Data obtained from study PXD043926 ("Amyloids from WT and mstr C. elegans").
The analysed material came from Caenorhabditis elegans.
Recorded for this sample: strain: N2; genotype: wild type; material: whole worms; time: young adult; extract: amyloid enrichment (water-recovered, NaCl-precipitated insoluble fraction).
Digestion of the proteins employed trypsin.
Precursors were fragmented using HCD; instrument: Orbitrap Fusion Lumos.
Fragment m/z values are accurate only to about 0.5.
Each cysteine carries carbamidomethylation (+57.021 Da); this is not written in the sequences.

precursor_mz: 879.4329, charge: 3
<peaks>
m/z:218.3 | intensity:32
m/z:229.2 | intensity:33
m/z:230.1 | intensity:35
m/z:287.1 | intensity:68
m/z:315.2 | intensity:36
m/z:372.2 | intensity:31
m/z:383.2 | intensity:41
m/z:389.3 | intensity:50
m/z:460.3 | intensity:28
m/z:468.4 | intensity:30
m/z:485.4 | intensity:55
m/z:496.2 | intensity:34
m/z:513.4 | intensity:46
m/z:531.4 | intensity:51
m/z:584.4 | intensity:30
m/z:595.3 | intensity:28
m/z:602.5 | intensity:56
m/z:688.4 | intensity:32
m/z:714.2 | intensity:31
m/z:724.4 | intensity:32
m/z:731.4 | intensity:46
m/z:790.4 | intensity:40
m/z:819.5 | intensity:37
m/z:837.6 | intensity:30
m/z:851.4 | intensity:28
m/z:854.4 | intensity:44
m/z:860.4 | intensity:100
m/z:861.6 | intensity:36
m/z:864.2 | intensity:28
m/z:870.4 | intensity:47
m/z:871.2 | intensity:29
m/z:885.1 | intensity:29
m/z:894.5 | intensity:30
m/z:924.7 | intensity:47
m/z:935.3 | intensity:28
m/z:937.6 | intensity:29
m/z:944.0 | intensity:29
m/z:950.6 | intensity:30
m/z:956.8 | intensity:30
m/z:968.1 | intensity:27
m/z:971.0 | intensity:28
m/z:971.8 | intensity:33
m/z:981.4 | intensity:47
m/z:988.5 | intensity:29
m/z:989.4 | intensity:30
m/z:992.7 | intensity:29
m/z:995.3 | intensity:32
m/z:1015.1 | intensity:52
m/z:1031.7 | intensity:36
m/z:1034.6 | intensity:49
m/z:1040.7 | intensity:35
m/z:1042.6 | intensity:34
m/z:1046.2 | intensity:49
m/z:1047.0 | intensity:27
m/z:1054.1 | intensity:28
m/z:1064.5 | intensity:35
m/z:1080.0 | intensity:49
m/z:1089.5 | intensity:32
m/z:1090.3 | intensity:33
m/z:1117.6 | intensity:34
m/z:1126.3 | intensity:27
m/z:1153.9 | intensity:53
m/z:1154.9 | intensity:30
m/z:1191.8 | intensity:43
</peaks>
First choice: GNDLLVEIWQDYTTQEEAAAK(+43.01)AK
Confidence: good
Mods: carbamylation on K21
Molecular formula: C115H178N30O41
Theoretical neutral mass: 2635.2766 Da
Mass error: +0.1 ppm
Explained intensity: 31%
Cleavages seen: 12 of 22
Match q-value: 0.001
Protein match: Myosin-4 (unc-54, P02566)
Protein positions: 614-636
Stretches of unproven order: G1-D3, L4-I8, Q10-T13, A22-K23
Explained peaks:
<peaks>
m/z:218.3 | intensity:32 | annotation:y2
m/z:229.2 | intensity:33 | annotation:unassigned
m/z:230.1 | intensity:35 | annotation:unassigned
m/z:287.1 | intensity:68 | annotation:b3
m/z:315.2 | intensity:36 | annotation:unassigned
m/z:372.2 | intensity:31 | annotation:unassigned
m/z:383.2 | intensity:41 | annotation:unassigned
m/z:389.3 | intensity:50 | annotation:y3
m/z:460.3 | intensity:28 | annotation:y4
m/z:468.4 | intensity:30 | annotation:unassigned
m/z:485.4 | intensity:55 | annotation:unassigned
m/z:496.2 | intensity:34 | annotation:unassigned
m/z:513.4 | intensity:46 | annotation:b5 or y5-H2O
m/z:531.4 | intensity:51 | annotation:y5
m/z:584.4 | intensity:30 | annotation:y6-H2O or a6
m/z:595.3 | intensity:28 | annotation:b6-NH3 or y15^3+
m/z:602.5 | intensity:56 | annotation:y6
m/z:688.4 | intensity:32 | annotation:unassigned
m/z:714.2 | intensity:31 | annotation:unassigned
m/z:724.4 | intensity:32 | annotation:unassigned
m/z:731.4 | intensity:46 | annotation:y7
m/z:790.4 | intensity:40 | annotation:unassigned
m/z:819.5 | intensity:37 | annotation:unassigned
m/z:837.6 | intensity:30 | annotation:b8-NH3
m/z:851.4 | intensity:28 | annotation:unassigned
m/z:854.4 | intensity:44 | annotation:b8
m/z:860.4 | intensity:100 | annotation:y8
m/z:861.6 | intensity:36 | annotation:y8 isotope
m/z:864.2 | intensity:28 | annotation:unassigned
m/z:870.4 | intensity:47 | annotation:unassigned
m/z:871.2 | intensity:29 | annotation:unassigned
m/z:885.1 | intensity:29 | annotation:unassigned
m/z:894.5 | intensity:30 | annotation:unassigned
m/z:924.7 | intensity:47 | annotation:unassigned
m/z:935.3 | intensity:28 | annotation:unassigned
m/z:937.6 | intensity:29 | annotation:unassigned
m/z:944.0 | intensity:29 | annotation:unassigned
m/z:950.6 | intensity:30 | annotation:unassigned
m/z:956.8 | intensity:30 | annotation:unassigned
m/z:968.1 | intensity:27 | annotation:unassigned
m/z:971.0 | intensity:28 | annotation:unassigned
m/z:971.8 | intensity:33 | annotation:unassigned
m/z:981.4 | intensity:47 | annotation:unassigned
m/z:988.5 | intensity:29 | annotation:y9
m/z:989.4 | intensity:30 | annotation:unassigned
m/z:992.7 | intensity:29 | annotation:unassigned
m/z:995.3 | intensity:32 | annotation:unassigned
m/z:1015.1 | intensity:52 | annotation:unassigned
m/z:1031.7 | intensity:36 | annotation:unassigned
m/z:1034.6 | intensity:49 | annotation:unassigned
m/z:1040.7 | intensity:35 | annotation:b9
m/z:1042.6 | intensity:34 | annotation:unassigned
m/z:1046.2 | intensity:49 | annotation:unassigned
m/z:1047.0 | intensity:27 | annotation:unassigned
m/z:1054.1 | intensity:28 | annotation:unassigned
m/z:1064.5 | intensity:35 | annotation:unassigned
m/z:1080.0 | intensity:49 | annotation:unassigned
m/z:1089.5 | intensity:32 | annotation:y10
m/z:1090.3 | intensity:33 | annotation:unassigned
m/z:1117.6 | intensity:34 | annotation:unassigned
m/z:1126.3 | intensity:27 | annotation:unassigned
m/z:1153.9 | intensity:53 | annotation:unassigned
m/z:1154.9 | intensity:30 | annotation:unassigned
m/z:1191.8 | intensity:43 | annotation:unassigned
</peaks>